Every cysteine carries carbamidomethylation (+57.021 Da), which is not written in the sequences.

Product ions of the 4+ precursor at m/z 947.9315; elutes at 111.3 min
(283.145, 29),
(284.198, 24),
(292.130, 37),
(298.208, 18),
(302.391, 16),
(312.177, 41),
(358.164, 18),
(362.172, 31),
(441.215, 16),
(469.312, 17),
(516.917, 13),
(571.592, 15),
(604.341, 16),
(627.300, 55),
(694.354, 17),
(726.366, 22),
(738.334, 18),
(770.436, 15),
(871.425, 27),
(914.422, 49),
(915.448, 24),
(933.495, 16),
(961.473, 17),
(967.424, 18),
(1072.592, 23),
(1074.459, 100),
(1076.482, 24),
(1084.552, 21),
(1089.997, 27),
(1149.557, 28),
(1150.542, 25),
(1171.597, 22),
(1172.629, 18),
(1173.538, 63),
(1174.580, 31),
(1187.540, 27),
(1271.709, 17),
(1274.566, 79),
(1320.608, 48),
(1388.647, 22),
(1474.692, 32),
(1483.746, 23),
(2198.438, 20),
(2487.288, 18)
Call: VKDMENLEDVFYQMIDESQSLSLCGMVWEHR
Confidence: high
Lower-ranked matches: n/a
Chemical formula: C163H250N42O54S4 | Explained intensity: 50% | Cleavages seen: 12 of 30 | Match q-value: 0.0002 | Stretches of unproven order: V1-D9, Y12-I15, D16-Q19, S20-L21, L23-C24, G25-M26, H30-R31
Fragment ions:
312.177	y(2)
441.215	y(3)
627.300	y(4)
726.366	y(5)
914.422	y(7)
1187.540	y(9)
1274.566	y(10)
1474.692	y(12)
967.424	y(16)^2
1074.459	b(9)
1173.538	b(10)
1320.608	b(11)
292.130	int. YQ
362.172	int. DVF

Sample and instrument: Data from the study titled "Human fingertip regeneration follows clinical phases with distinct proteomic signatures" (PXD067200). Sample organism: Homo sapiens. Recorded for this sample: material: wound fluid; clinical group: fingertip amputation wound; treatment: silicone finger cap. For digestion, trypsin was used. Acquisition was done on Q Exactive HF.